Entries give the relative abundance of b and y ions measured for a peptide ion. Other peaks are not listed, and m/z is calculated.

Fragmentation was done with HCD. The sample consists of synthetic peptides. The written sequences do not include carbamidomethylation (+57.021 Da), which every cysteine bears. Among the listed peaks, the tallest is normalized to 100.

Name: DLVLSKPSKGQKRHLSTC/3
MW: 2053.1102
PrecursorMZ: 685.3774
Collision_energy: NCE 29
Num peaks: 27
179.048 22 y(1)
229.118 89 b(2)
280.096 12 y(2)
328.187 56 b(3)
367.128 4 y(3)
441.271 7 b(4)
480.212 1 y(4)
528.303 4 b(5)
543.777 4 y(9)++
607.825 2 y(10)++
617.271 3 y(5)
641.380 3 b(12)++
651.341 2 y(11)++
699.867 74 y(12)++
719.430 1 b(13)++
763.915 23 y(13)++
773.372 3 y(6)
787.960 2 b(14)++
807.431 87 y(14)++
844.502 7 b(15)++
863.973 100 y(15)++
888.018 5 b(16)++
901.467 2 y(7)
913.507 39 y(16)++
938.542 4 b(17)++
1086.547 3 y(9)
1398.727 4 y(12)

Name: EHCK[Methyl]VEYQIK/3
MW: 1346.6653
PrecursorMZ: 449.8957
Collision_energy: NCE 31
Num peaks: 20
147.113 54 y(1)
260.197 22 y(2)
267.109 23 b(2)
276.163 4 y(4)++
334.663 5 b(5)++
388.255 5 y(3)
399.184 6 b(6)++
427.139 2 b(3)
461.274 21 y(7)++
480.716 18 b(7)++
541.289 100 y(8)++
544.745 7 b(8)++
551.319 25 y(4)
569.250 2 b(4)
609.819 14 y(9)++
668.318 5 b(5)
680.361 20 y(5)
797.361 6 b(6)
960.424 13 b(7)
1088.483 5 b(8)

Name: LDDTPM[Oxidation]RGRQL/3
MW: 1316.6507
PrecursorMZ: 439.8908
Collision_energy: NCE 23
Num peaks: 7
229.118 12 b(2)
344.145 2 b(3)
437.240 8 y(7)++
487.764 17 y(8)++
545.277 63 y(9)++
593.785 6 b(10)++
602.791 100 y(10)++

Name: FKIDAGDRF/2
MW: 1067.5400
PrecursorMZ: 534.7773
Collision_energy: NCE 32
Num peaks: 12
166.086 1 y(1)
276.171 34 b(2)
322.187 13 y(2)
389.255 16 b(3)
452.238 1 b(8)++
461.243 31 y(8)++
494.236 10 y(4)
504.282 2 b(4)
565.273 55 y(5)
680.300 66 y(6)
793.384 100 y(7)
921.479 3 y(8)

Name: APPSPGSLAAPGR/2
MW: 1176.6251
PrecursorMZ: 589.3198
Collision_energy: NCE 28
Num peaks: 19
169.097 37 b(2)
266.150 5 b(3)
329.193 6 y(3)
353.182 15 b(4)
400.230 3 y(4)
413.233 15 y(9)++
456.749 2 y(10)++
471.267 4 y(5)
505.275 15 y(11)++
553.801 100 y(12)++
584.352 2 y(6)
671.383 2 y(7)
707.372 1 b(8)
728.405 3 y(8)
778.409 1 b(9)
825.458 38 y(9)
849.446 3 b(10)
912.490 8 y(10)
1009.543 84 y(11)

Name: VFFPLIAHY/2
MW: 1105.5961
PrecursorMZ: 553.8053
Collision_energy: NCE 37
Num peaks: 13
182.081 4 y(1)
247.144 80 b(2)
319.140 100 y(2)
357.203 42 y(6)++
390.177 50 y(3)
394.213 1 b(3)
430.737 2 y(7)++
463.268 4 b(8)++
503.261 33 y(4)
616.345 23 y(5)
713.398 53 y(6)
860.466 16 y(7)
1007.535 2 y(8)

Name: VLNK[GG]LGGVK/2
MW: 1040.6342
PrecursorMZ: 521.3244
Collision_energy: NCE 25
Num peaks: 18
147.113 13 y(1)
213.160 42 b(2)
246.181 2 y(2)
303.203 6 y(3)
327.203 7 b(3)
358.227 1 y(6)++
360.224 22 y(4)
415.248 38 y(7)++
471.790 47 y(8)++
473.308 26 y(5)
569.341 11 b(4)
682.425 10 b(5)
715.446 17 y(6)
739.446 3 b(6)
796.468 2 b(7)
829.489 100 y(7)
895.536 10 b(8)
942.573 12 y(8)

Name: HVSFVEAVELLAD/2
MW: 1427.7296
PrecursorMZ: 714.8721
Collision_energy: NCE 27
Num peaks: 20
134.045 3 y(1)
205.082 14 y(2)
237.135 3 b(2)
318.166 10 y(3)
385.695 10 b(7)++
431.250 3 y(4)
435.229 52 b(8)++
471.235 2 b(4)
499.751 100 b(9)++
556.293 82 b(10)++
560.293 3 y(5)
570.303 4 b(5)
612.835 25 b(11)++
648.353 4 b(12)++
699.346 6 b(6)
770.383 17 b(7)
869.452 17 b(8)
998.494 70 b(9)
1111.578 50 b(10)
1224.662 7 b(11)

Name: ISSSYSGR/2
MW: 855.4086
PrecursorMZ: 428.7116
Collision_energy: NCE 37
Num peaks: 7
175.119 44 y(1)
201.123 19 b(2)
319.172 22 y(3)
482.236 21 y(4)
569.268 21 y(5)
656.300 70 y(6)
743.332 100 y(7)

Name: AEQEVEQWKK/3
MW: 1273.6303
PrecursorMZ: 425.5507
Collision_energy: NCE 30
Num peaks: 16
147.113 59 y(1)
201.087 79 b(2)
275.208 43 y(2)
295.176 6 y(4)++
329.146 9 b(3)
359.698 17 y(5)++
409.232 45 y(6)++
458.188 9 b(4)
461.287 45 y(3)
473.753 24 y(7)++
537.783 20 y(8)++
589.346 46 y(4)
602.304 15 y(9)++
718.388 100 y(5)
817.457 62 y(6)
946.499 36 y(7)

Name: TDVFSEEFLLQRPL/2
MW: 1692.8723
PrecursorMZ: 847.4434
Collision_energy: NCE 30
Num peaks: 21
217.082 83 b(2)
229.155 57 y(2)
316.150 100 b(3)
385.256 69 y(3)
463.219 14 b(4)
513.314 69 y(4)
550.251 8 b(5)
626.398 90 y(5)
679.293 6 b(6)
739.482 56 y(6)
808.336 12 b(7)
886.551 61 y(7)
955.404 9 b(8)
1015.594 52 y(8)
1068.488 6 b(9)
1144.636 41 y(9)
1181.573 2 b(10)
1231.668 97 y(10)
1378.737 53 y(11)
1465.732 18 b(12)
1477.805 4 y(12)

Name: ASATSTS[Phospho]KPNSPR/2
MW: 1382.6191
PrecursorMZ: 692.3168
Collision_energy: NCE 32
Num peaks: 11
159.076 6 b(2)
272.172 18 y(2)
331.161 15 b(4)
359.204 9 y(3)
527.240 13 y(9)++
570.299 100 y(5)
577.764 25 y(10)++
613.282 10 y(11)++
656.798 13 y(12)++
865.393 16 y(7)
1053.472 10 y(9)

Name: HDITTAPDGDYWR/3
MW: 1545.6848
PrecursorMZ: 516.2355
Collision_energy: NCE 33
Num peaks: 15
127.050 2 b(2)++
175.119 25 y(1)
253.093 40 b(2)
361.198 11 y(2)
366.177 23 b(3)
454.698 100 y(7)++
467.225 7 b(4)
490.217 4 y(8)++
524.262 45 y(3)
568.273 20 b(5)
639.310 34 b(6)
696.310 70 y(5)
811.337 94 y(6)
908.390 54 y(7)
979.427 2 y(8)

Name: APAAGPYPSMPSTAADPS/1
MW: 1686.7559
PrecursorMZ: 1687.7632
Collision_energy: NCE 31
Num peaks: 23
169.097 8 b(2)
203.103 9 y(2)
240.134 13 b(3)
311.171 6 b(4)
368.193 15 b(5)
465.246 9 b(6)
561.251 5 y(6)
628.309 70 b(7)
725.362 19 b(8)
745.336 68 y(8)
812.394 30 b(9)
876.377 10 y(9)
943.434 100 b(10)
1060.462 65 y(11)
1127.519 8 b(12)
1223.525 4 y(12)
1228.567 8 b(13)
1299.604 14 b(14)
1320.578 9 y(13)
1370.641 8 b(15)
1377.599 16 y(14)
1448.636 5 y(15)
1485.668 39 b(16)